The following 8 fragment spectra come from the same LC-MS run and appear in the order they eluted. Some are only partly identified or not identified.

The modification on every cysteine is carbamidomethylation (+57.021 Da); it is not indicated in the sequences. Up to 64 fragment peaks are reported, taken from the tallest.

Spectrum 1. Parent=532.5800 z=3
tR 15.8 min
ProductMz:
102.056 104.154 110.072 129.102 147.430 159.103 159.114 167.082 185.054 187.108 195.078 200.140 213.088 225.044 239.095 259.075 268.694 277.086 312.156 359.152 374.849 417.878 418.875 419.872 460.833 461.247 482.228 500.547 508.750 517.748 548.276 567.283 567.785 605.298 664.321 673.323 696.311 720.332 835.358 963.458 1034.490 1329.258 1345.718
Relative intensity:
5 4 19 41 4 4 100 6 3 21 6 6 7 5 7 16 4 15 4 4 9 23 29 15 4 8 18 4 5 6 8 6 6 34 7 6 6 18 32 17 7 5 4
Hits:
* SVEM[+15.9949]VAKDDGSGQTR - 90%
Bond coverage: 9 of 14 | Precursor neutral mass: 1594.718 Da
Annotation: 159.114 is a2, 605.298 is y6, 835.358 is y8, 187.108 is b2, 720.332 is y7, 482.228 is y9++, 963.458 is y9, 259.075 is EM[+15.9949]-H2O internal, 277.086 is EM[+15.9949] internal, 461.247 is y4, 548.276 is y5, 1034.490 is y10, 200.140 is AK internal, 567.785 is y11++ M+1, 567.283 is y11++, 517.748 is y10++, 696.311 is y13-H2O++, 102.056 is imm E, 508.750 is y10-H2O++

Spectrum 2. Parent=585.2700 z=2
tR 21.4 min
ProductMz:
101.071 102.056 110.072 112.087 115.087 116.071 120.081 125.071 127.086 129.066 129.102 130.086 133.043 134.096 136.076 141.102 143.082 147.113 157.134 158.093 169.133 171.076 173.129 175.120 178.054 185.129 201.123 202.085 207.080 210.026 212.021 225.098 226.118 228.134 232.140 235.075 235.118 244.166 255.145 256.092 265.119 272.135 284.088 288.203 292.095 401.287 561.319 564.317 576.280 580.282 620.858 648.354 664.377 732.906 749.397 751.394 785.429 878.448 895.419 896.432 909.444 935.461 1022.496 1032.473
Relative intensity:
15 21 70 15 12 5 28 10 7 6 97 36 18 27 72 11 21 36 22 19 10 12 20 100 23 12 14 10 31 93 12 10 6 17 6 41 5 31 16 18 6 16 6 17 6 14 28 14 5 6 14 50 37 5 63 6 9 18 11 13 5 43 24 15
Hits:
* M[+15.9949]SGETSCILR - 99%
Bond coverage: 9 of 9 | Precursor neutral mass: 1168.525 Da
Annotation: 175.120 is y1, 749.397 is y6, 648.354 is y5, 935.461 is y8, 235.075 is b2, 207.080 is a2, 561.319 is y4, 1022.496 is y9, 102.056 is imm E, 158.093 is y1-NH3, 133.043 is imm C(cam), 878.448 is y7, 288.203 is y2, 112.087 is imm R-NH3, 401.287 is y3, 171.076 is b2-CH4SO, 292.095 is b3

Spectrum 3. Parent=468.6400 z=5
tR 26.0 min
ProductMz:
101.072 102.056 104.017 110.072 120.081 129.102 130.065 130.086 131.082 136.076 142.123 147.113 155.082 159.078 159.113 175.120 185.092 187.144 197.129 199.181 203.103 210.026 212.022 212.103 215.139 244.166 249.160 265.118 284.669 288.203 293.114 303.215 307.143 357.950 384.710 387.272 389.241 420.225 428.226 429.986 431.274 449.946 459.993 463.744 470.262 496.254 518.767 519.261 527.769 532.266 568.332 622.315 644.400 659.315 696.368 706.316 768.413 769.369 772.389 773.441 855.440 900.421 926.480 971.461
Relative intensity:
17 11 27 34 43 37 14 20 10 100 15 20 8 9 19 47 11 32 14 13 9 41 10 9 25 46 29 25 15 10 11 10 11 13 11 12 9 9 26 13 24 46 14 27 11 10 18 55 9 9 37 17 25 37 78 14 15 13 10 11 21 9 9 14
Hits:
* ITTTFGEHLN[+0.9840]AVQASAEHQKR - 70%
* ITTTFGEHLNAVQ[+0.9840]ASAEHQKR - 20%
Positional isomers that this scan does not fully resolve.
Precursor neutral mass: 2338.164 Da
Annotation, taking the likeliest candidate: 519.261 is y9-NH3++, 175.120 is y1, 120.081 is imm F, 568.332 is y4, 110.072 is imm H, 187.144 is a2, 463.744 is y8++, 428.226 is y7++, 215.139 is b2, 431.274 is y3, 855.440 is y7, 518.767 is y9-H2O++, 101.072 is imm Q, 284.669 is y4++, 768.413 is y6, 197.129 is b2-H2O, 384.710 is y6++, 102.056 is imm E, 303.215 is y2, 527.769 is y9++, 926.480 is y8

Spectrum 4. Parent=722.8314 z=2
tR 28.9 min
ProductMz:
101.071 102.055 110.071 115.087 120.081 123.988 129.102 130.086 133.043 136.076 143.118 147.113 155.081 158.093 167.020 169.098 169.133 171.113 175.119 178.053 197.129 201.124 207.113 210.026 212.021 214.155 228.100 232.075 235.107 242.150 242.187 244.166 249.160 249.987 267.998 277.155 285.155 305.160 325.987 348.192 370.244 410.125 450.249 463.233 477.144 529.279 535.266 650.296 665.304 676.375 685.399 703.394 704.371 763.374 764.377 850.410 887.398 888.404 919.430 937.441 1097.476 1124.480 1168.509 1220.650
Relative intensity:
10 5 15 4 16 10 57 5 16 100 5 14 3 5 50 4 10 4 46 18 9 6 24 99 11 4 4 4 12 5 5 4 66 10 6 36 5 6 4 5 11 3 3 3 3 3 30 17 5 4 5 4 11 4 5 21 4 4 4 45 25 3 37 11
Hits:
* LYACSSLDCTVR - 99%
Bond coverage: 8 of 11 | Precursor neutral mass: 1443.648 Da
Annotation: 136.076 is imm Y, 249.160 is a2, 175.119 is y1, 937.441 is y8, 1168.509 is y10, 277.155 is b2, 535.266 is y4, 1097.476 is y9, 207.113 is YA-CO internal, 850.410 is y7, 650.296 is y5, 133.043 is imm C(cam), 235.107 is YA internal, 201.124 is SL internal, 348.192 is b3, 158.093 is y1-NH3, 232.075 is AC internal, 763.374 is y6, 919.430 is y8-H2O

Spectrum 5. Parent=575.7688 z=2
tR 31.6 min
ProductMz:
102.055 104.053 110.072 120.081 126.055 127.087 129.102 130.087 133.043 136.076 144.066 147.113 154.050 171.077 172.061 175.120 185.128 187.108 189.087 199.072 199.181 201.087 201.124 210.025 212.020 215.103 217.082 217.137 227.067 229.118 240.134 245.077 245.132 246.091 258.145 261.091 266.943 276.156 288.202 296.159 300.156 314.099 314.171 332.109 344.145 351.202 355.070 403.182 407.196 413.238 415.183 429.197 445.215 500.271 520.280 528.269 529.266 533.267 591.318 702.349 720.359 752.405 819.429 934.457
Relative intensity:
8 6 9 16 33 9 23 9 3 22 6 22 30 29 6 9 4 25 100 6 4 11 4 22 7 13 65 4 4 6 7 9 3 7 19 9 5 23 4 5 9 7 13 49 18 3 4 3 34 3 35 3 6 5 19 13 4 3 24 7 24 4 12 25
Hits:
* SEDVEALMEK - 99%
Bond coverage: 8 of 9 | Precursor neutral mass: 1149.523 Da
Annotation: 189.087 is a2, 217.082 is b2, 332.109 is b3, 415.183 is DVEA internal, 407.196 is y3, 187.108 is DV-CO internal, 934.457 is y8, 720.359 is y6, 591.318 is y5, 129.102 is y1-H2O, 276.156 is y2, 147.113 is y1, 258.145 is y2-H2O, 520.280 is y4, 344.145 is EDV internal, 215.103 is DV internal, 314.171 is EAL internal, 819.429 is y7, 201.087 is EA internal, 130.087 is y1-NH3, 300.156 is VEA internal, 261.091 is ME internal, 245.077 is ED internal, 102.055 is imm E, 702.349 is y6-H2O, 314.099 is b3-H2O, 445.215 is EALM internal, 199.072 is b2-H2O, 104.053 is imm M, 229.118 is VE internal, 296.159 is y5++, 227.067 is ED-H2O internal, 185.128 is AL internal, 201.124 is VE-CO internal, 217.137 is LM-CO internal, 413.238 is VEAL internal, 245.132 is LM internal

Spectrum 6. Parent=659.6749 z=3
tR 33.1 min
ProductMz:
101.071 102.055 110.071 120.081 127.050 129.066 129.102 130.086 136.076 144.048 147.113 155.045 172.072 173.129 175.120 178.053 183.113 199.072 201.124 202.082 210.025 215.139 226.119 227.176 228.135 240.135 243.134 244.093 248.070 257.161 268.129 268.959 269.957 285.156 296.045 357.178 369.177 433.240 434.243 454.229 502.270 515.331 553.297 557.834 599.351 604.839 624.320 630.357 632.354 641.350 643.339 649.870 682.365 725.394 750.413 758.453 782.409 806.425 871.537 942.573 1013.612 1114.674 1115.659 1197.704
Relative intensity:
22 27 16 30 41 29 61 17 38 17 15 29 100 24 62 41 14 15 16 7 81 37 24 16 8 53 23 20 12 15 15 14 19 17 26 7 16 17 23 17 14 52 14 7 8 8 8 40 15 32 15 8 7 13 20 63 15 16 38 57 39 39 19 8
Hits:
* GNLENSTM[+15.9949]TAAIKDLQVR - 99%
Bond coverage: 12 of 17 | Precursor neutral mass: 1976.003 Da
Annotation: 172.072 is b2, 758.453 is y6, 175.120 is y1, 942.573 is y8, 515.331 is y4, 630.357 is y5, 1013.612 is y9, 871.537 is y7, 155.045 is b2-NH3, 102.055 is imm E, 101.071 is imm Q, 750.413 is y14-CH4SO++, 285.156 is b3, 782.409 is y14++, 257.161 is a3, 268.129 is b3-NH3, 725.394 is y13++, 1197.704 is y11-CH4SO, 557.834 is y10++, 357.178 is NLE internal

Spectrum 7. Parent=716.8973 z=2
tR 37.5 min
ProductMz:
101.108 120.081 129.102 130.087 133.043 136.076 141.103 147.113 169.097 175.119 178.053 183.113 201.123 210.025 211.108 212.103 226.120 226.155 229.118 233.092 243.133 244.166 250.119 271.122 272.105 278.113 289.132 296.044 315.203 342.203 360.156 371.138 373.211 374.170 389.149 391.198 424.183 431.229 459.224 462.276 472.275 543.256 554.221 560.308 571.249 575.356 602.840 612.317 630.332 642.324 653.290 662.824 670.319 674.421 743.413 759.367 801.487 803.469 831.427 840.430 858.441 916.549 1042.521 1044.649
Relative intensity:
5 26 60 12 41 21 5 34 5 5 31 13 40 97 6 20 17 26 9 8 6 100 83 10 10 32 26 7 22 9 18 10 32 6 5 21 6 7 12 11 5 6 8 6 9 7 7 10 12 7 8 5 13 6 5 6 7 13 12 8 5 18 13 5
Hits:
* EVCKLEVIFAPK - 99%
Bond coverage: 10 of 11 | Precursor neutral mass: 1431.780 Da
Annotation: 244.166 is y2, 129.102 is y1-H2O, 133.043 is imm C(cam), 201.123 is a2, 147.113 is y1, 226.155 is y2-H2O, 120.081 is imm F, 315.203 is y3, 916.549 is y8, 803.469 is y7, 130.087 is y1-NH3, 630.332 is b5, 462.276 is y4, 371.138 is b3-H2O, 612.317 is b5-H2O, 229.118 is b2, 342.203 is LEV internal, 840.430 is b7-H2O, 602.840 is y10++, 575.356 is y5, 759.367 is b6, 211.108 is b2-H2O, 674.421 is y6, 858.441 is b7, 101.108 is imm K, 1044.649 is y9, 389.149 is b3
Likely interfering peptide: NYIPNPDFVPEK (2+), giving 278.113 is b2, 373.211 is y3, 391.198 is b3, 472.275 is y4, 831.427 is y7, 1042.521 is y9

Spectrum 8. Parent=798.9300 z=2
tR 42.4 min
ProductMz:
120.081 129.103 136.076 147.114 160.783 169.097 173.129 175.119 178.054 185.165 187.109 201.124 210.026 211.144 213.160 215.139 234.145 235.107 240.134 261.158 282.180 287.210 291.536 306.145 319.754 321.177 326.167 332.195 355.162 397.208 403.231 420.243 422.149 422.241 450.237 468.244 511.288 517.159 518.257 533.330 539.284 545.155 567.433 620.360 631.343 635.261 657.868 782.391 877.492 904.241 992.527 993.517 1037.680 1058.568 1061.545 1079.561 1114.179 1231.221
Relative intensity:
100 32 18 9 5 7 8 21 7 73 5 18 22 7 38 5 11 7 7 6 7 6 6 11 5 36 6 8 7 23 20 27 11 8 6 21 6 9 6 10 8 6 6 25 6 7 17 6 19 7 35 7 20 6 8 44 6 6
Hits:
* LVTGFSN[+0.9840]GSISLVSSK - 99%
Bond coverage: 10 of 15 | Precursor neutral mass: 1595.845 Da
Annotation: 120.081 is imm F, 185.165 is a2, 1079.561 is y11, 213.160 is b2, 321.177 is y3, 992.527 is y10, 129.103 is y1-H2O, 420.243 is y4, 620.360 is y6, 877.492 is y9, 201.124 is VT internal, 234.145 is y2, 306.145 is TGF internal, 533.330 is y5, 147.114 is y1, 1061.545 is y11-H2O, 173.129 is VT-CO internal, 169.097 is VS-H2O internal, 235.107 is FS internal, 187.109 is VS internal

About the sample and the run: The sample was sourced from Homo sapiens. Sample details: material: ejaculated spermatozoa. Digestion was done with trypsin. Fragmentation: HCD.